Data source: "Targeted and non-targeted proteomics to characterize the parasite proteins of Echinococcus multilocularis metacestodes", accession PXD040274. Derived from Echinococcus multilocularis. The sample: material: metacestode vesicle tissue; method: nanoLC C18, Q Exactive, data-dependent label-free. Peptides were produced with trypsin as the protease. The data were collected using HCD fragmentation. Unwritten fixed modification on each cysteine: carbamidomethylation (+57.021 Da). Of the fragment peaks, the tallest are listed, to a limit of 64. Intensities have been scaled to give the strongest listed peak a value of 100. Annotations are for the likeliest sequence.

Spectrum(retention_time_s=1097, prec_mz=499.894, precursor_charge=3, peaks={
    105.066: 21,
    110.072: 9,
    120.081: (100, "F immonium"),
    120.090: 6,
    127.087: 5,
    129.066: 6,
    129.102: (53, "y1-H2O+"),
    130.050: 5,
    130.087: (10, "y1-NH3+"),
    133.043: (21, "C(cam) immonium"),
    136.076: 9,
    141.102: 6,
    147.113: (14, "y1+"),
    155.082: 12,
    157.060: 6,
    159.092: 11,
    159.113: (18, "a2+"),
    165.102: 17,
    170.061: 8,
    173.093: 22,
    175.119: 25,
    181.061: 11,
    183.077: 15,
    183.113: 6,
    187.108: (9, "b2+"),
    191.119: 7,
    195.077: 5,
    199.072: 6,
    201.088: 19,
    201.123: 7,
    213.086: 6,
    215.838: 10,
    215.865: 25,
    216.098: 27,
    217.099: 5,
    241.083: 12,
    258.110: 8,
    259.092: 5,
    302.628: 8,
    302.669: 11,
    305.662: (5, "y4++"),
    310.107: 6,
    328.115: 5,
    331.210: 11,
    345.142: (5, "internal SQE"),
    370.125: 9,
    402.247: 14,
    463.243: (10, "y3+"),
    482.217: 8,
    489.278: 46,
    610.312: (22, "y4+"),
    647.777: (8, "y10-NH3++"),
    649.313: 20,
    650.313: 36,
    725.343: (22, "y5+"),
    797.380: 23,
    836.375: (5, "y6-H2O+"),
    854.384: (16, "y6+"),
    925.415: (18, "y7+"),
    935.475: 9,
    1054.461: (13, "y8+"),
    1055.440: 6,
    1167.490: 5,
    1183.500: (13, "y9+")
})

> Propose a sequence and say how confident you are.
VSQEEAEDFCRK (almost certain)
Likely also present: EAFCSAGVR, charge 2, m/z 498.73; its peaks: y1+ 175.119, b2+ 201.088, y3+ 331.210, y4+ 402.247, y5+ 489.278, y6+ 649.313